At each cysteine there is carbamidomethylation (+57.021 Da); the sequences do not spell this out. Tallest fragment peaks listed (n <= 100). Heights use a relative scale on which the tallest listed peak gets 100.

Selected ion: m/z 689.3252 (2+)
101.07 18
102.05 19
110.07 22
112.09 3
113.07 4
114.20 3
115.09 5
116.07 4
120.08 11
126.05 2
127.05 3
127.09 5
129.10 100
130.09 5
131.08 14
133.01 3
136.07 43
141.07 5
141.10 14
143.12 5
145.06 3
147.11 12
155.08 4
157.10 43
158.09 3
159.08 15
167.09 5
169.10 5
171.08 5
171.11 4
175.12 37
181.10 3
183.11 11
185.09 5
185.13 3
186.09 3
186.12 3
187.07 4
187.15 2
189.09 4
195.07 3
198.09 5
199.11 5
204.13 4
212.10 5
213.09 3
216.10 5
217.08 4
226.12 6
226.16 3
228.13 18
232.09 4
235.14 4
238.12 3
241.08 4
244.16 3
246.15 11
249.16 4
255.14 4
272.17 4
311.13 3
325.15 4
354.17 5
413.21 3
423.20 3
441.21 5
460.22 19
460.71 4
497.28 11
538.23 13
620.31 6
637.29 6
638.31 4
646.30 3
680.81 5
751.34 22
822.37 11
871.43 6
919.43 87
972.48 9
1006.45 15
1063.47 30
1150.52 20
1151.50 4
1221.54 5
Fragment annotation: 175.12 = y1 +R, 246.15 = y2 +A, 538.23 = y4 +M(diox)E, 637.29 = y5 +V, 751.34 = y6 +N, 822.37 = y7 +A, 919.43 = y8 +P, 460.22 = y8^2, 1006.45 = y9 +S, 1063.47 = y10 +G, 1150.52 = y11 +S, 1221.54 = y12 +A, 157.10 = b2 +GV, 228.13 = b3 +A, 158.09 = y1-17, 354.17 = b5-18, 441.21 = b6-18, 129.10 = a2, 680.81 = precursor-17^2, 127.05 = int SG-18, 131.08 = int AS-28, 141.07 = int AS-18, 141.10 = int PA-28, 143.12 = int VA-28, 145.06 = int SG, 159.08 = int AS, 169.10 = int PA, 171.11 = int VA, 185.09 = int SP, 186.09 = int AN, 198.09 = int ASG-18, 216.10 = int ASG, 232.09 = int SGS, 102.05 = imm E, 112.09 = imm R-17
Candidate: GVASGSPANVM(diox)EAR
Confidence: 90%
PTMs: dioxidation on M11
Chemical formula: C54H92N18O22S

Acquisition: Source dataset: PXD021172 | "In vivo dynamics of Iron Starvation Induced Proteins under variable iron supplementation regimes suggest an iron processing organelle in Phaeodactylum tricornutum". This sample is of Phaeodactylum tricornutum origin. The study follows the in vivo localisation of fluorescently tagged iron starvation induced proteins in the diatom Phaeodactylum tricornutum under different iron sources and iron status. A global proteomic analysis compared iron-deficient cells with iron-deficient cells exposed to the siderophore-analogue gallium-desferrichrome (Ga(III)-DFCH) to identify cellular responses to siderophores. Sample details: material: cells. The protease here was trypsin. Instrument of acquisition: Q Exactive Plus.